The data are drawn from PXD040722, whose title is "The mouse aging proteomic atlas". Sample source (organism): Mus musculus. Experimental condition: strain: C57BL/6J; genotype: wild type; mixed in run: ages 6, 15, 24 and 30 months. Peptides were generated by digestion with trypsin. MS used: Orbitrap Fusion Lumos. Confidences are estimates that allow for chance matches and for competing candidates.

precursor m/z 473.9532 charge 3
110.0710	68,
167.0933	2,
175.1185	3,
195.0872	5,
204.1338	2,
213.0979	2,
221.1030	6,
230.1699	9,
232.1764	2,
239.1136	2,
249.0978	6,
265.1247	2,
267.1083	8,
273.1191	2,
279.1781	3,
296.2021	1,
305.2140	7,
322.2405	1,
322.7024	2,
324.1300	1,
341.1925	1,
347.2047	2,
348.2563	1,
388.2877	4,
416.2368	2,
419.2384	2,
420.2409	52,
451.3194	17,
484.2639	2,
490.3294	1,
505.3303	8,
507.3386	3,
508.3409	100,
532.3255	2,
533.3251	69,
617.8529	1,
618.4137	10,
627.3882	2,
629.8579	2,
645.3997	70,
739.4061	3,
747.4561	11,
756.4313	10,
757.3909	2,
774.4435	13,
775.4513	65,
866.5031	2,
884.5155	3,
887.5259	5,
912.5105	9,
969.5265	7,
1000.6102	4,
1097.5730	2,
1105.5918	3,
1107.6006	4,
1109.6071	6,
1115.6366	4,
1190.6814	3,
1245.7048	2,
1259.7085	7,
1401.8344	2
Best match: (tmtpro)-DLLEHGK(tmtpro) - 0.99
Theoretical neutral mass: 1418.8379 Da; Share of listed intensity explained: 85%; Organism: Mus musculus; Observed mass: 1418.838 Da
Annotated peaks: y1 451.3194; y2 508.3409; y3 645.3997; y4 774.4435; y5 887.5259; y6 1000.6102; b1 420.2409; b2 533.3251; b4 775.4513; b5 912.5105; b6 969.5265; y2-H2O 490.3294; y3-H2O 627.3882; y4-H2O 756.4313; a2 505.3303; a3 618.4137; a4 747.4561; a5 884.5155; internal-HG-CO 167.0933; internal-HG 195.0872; internal-EH-CO 239.1136; internal-EH-H2O 249.0978; internal-EH 267.1083; internal-EHG 324.1300; Imm-H 110.0710; intact tag 305.2140